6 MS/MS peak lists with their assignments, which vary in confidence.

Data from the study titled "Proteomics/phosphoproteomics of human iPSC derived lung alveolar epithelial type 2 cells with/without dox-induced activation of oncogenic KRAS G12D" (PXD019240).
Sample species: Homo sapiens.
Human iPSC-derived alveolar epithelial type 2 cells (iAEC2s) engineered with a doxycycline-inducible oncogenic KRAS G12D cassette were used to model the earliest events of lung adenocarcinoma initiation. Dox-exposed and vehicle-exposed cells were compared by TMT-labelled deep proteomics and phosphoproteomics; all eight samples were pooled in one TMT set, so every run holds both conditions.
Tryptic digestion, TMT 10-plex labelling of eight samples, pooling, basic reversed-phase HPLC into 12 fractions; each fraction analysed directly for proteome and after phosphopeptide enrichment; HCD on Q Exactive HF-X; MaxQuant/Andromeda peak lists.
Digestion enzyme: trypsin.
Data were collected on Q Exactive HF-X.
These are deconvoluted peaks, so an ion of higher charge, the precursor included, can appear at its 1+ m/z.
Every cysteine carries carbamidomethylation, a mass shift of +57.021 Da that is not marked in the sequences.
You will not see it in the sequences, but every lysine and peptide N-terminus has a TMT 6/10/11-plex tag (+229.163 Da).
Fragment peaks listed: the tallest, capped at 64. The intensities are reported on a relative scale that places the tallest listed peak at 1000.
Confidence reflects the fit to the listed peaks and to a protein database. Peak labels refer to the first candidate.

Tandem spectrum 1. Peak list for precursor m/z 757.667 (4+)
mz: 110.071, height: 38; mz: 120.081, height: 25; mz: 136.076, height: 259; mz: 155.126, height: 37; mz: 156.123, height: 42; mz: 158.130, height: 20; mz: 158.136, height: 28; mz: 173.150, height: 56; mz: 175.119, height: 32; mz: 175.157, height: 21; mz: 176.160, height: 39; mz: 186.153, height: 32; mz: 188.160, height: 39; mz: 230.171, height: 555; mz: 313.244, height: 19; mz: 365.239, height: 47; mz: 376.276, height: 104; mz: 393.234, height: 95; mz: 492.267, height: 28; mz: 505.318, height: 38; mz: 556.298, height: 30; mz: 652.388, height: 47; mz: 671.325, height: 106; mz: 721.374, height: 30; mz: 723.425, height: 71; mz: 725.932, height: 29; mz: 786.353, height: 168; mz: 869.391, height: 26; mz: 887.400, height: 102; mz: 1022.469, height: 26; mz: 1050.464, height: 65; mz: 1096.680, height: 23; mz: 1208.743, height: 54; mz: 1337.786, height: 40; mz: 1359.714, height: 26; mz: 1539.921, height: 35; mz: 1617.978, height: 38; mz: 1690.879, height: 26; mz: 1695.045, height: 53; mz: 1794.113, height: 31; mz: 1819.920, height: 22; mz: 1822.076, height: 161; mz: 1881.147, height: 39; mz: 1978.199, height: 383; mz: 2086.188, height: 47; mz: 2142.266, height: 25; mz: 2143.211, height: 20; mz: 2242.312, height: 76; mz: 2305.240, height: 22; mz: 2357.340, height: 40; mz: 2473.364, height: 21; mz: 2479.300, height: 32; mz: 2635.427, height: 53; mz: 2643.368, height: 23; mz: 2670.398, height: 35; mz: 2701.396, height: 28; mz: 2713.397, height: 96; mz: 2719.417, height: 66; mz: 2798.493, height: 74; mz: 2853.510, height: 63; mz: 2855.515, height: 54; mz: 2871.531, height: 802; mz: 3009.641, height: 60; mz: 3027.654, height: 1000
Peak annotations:
120.081,Imm-F
136.076,Imm-Y
230.171,intact tag
365.239,a1
376.276,y1
393.234,b1
505.318,y2
556.298,b2
652.388,y3
671.325,b3
723.425,y4
786.353,b4
869.391,b5-H2O
887.400,b5
1022.469,a6
1050.464,b6
1208.743,y6
1337.786,y7
1690.879,b10
1695.045,y8
1794.113,y9
1819.920,b11
1881.147,y10
1978.199,y11
2242.312,y13
2305.240,b13
2357.340,y14
2635.427,y16
3027.654,p
Ranking:
  YYDDTYPSVKEQKAFEK, probability 0.99

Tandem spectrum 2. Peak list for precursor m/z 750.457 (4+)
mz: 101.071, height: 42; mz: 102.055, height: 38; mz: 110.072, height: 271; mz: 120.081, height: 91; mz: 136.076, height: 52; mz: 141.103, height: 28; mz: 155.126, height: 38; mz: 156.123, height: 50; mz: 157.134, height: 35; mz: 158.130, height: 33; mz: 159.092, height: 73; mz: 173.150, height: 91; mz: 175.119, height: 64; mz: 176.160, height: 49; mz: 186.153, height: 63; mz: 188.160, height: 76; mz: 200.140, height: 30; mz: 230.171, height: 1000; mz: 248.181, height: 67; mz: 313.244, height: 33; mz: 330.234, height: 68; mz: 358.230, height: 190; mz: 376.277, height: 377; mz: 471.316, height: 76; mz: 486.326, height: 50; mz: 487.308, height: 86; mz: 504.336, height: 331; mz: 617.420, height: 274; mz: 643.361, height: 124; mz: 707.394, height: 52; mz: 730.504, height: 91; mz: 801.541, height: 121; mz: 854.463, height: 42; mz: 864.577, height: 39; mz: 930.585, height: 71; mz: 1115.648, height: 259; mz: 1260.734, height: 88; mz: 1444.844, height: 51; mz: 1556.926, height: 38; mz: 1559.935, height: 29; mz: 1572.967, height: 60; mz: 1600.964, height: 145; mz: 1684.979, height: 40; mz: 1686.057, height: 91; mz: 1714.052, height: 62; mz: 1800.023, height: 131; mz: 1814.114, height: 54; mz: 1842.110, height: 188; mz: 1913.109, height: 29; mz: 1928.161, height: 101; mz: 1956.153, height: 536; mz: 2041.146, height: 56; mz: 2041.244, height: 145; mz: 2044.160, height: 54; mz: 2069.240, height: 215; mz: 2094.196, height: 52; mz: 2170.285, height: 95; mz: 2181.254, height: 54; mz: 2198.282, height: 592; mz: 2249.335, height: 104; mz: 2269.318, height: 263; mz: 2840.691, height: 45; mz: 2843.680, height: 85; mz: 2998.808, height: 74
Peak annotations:
101.071,Imm-Q
102.055,Imm-E
230.171,intact tag
330.234,a1
358.230,b1
376.277,y1
471.316,b2
486.326,y2-H2O
487.308,y2-NH3
504.336,y2
617.420,y3
643.361,b4
730.504,y4
801.541,y5
930.585,y6
1115.648,b6
1572.967,a8
1600.964,b8
1686.057,a9
1714.052,b9
1814.114,a10
1842.110,b10
1928.161,a11
1956.153,b11
2041.244,a12
2069.240,b12
2170.285,a13
2181.254,b13-NH3
2198.282,b13
2269.318,b14
2998.808,p
Ranking:
  QIGDKDQKIQNLEALLQK, probability 0.99

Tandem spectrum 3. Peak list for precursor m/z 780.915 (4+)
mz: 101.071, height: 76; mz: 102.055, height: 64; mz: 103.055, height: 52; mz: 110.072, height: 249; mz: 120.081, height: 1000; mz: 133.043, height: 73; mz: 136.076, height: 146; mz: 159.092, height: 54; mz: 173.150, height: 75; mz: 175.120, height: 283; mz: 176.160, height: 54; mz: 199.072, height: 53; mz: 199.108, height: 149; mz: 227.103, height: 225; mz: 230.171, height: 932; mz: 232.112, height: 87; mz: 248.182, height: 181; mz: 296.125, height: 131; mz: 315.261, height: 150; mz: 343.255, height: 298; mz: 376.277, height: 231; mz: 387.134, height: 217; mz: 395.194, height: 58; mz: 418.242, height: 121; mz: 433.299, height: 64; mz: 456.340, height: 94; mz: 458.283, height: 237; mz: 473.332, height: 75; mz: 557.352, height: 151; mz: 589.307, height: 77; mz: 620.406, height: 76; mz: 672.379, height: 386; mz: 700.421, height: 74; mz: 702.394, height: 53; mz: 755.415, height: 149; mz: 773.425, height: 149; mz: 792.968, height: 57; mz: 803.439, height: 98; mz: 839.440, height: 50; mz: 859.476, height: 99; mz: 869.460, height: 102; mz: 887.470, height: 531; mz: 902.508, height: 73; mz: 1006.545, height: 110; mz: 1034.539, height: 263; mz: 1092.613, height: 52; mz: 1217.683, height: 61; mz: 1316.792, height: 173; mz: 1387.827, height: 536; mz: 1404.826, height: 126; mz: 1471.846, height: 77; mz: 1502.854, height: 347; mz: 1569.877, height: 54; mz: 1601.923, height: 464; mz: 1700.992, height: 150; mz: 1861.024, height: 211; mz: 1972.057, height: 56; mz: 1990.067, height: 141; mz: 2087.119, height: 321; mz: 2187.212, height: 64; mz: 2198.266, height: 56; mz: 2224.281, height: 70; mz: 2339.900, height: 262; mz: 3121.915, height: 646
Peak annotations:
101.071,Imm-Q
102.055,Imm-E
120.081,Imm-F
133.043,Imm-C(cam)
175.120,y1
199.108,int PE-CO
227.103,int PE
230.171,intact tag
315.261,a1
343.255,b1
387.134,int PEC
458.283,b2
557.352,b3
589.307,y5
672.379,b4
702.394,y6
755.415,b5-H2O
773.425,b5
803.439,y7
859.476,a6
869.460,b6-H2O
887.470,b6
902.508,y8
1006.545,a7
1034.539,b7
1316.792,y10
1387.827,y11
1502.854,y12
1601.923,y13
1700.992,y14
1861.024,y15
1972.057,y16-H2O
1990.067,y16
2087.119,y17
Ranking:
  IDVDTNFPECVVDAGKVTLGTQQR, probability 0.99

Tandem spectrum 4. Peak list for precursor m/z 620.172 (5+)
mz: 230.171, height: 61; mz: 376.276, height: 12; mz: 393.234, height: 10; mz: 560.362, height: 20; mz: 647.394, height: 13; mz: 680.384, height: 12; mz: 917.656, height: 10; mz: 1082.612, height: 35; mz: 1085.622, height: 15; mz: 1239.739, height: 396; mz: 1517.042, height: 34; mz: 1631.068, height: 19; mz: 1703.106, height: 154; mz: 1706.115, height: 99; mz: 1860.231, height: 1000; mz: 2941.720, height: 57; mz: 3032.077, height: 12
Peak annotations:
230.171,intact tag
Ranking:
  IKELHQQYKEASEVKPPR, probability 0.60
  another sequence or form, probability 0.40

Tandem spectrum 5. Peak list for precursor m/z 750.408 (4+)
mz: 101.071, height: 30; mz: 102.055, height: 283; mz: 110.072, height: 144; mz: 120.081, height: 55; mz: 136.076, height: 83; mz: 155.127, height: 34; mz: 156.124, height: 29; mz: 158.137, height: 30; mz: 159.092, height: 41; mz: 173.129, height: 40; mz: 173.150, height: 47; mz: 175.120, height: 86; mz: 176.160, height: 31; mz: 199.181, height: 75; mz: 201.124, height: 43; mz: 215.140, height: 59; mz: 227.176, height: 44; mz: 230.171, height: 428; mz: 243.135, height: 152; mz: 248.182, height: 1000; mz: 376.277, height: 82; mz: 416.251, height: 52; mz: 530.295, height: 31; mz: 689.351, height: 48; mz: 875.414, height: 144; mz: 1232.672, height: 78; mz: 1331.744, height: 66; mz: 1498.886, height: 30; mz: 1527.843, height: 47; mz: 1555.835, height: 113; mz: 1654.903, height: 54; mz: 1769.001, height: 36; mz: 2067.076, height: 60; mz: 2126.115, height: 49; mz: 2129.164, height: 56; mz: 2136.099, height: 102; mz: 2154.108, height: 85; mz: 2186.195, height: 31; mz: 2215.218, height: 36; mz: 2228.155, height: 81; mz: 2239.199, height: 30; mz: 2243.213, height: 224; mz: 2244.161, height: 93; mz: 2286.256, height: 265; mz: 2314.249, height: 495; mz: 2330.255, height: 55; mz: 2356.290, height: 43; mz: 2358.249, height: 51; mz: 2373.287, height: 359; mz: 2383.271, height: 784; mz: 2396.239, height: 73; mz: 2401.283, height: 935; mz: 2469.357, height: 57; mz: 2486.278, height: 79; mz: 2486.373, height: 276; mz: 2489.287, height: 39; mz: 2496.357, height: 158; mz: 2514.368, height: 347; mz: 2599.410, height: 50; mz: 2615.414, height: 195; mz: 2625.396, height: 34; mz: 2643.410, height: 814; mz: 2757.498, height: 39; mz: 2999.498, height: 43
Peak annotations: -
Ranking: not identified

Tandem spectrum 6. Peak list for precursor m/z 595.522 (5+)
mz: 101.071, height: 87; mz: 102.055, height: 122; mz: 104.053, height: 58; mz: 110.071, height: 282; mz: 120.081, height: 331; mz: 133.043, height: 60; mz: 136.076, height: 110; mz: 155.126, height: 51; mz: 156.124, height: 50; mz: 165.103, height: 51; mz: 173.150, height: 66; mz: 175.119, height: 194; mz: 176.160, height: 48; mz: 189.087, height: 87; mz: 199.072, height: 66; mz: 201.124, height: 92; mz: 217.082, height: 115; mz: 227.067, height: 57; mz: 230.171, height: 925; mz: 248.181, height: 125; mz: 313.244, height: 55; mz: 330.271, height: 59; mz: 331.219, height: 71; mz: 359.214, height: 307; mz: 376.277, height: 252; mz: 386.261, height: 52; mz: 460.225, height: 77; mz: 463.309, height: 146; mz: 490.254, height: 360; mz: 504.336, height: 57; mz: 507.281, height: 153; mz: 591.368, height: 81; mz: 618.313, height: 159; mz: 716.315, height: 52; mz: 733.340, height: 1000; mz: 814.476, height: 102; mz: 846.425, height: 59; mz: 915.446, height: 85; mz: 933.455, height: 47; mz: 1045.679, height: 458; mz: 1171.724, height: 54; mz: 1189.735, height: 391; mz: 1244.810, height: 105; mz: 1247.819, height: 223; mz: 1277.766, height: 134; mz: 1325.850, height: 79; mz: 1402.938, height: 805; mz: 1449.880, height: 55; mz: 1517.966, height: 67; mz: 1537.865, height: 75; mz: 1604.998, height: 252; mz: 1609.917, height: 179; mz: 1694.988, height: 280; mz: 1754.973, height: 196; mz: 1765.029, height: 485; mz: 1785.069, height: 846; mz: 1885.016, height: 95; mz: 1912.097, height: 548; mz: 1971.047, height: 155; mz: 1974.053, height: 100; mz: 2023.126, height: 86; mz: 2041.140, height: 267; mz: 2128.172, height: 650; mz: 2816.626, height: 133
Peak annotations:
101.071,Imm-Q
102.055,Imm-E
104.053,Imm-M
120.081,Imm-F
133.043,Imm-C(cam)
189.087,int SE-CO
199.072,int SE-H2O
201.124,int LS
217.082,int SE
230.171,intact tag
331.219,a1
359.214,b1
376.277,y1
490.254,b2
504.336,y3
591.368,y4
618.313,b3
716.315,b4-NH3
733.340,b4
846.425,b5
915.446,b6-H2O
933.455,b6
1045.679,y6
1402.938,y7
1517.966,y8
1604.998,y9
1765.029,y10
1912.097,y11
2023.126,y12-H2O
2041.140,y12
2128.172,y13
Ranking:
  EMQDLSEFCSDKPKSGAK, probability 0.99